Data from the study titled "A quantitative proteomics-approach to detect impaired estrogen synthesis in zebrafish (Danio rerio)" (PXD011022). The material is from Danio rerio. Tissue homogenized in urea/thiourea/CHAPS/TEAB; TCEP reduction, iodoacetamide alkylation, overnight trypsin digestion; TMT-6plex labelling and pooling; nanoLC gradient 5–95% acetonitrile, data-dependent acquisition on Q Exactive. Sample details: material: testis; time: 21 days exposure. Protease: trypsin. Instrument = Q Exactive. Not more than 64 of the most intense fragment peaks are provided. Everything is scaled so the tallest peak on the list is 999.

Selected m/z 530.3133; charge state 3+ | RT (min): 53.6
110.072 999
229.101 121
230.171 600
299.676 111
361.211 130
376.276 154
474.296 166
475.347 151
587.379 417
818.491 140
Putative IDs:
  [TMT6plex]-MILHDFQVK[TMT6plex] - very high
PTMs: a TMT 6/10/11-plex tag on the N-terminus and a TMT 6/10/11-plex tag on K9; Chemical formula: C68[13C]8H123N15[15N]2O17S; Calculated monoisotopic mass: 1587.9213 Da; Bond coverage: 5 of 8; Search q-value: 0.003; From protein: Alpha-2-macroglobulin precursor (a2m2d, A0AB13A9Y3); Organism: Danio rerio; Order not shown by the fragments: H4-Q7
What each peak is:
110.072	Imm-H
230.171	tag ion
587.379	b3
474.296	b2
376.276	y1
475.347	y2
361.211	b1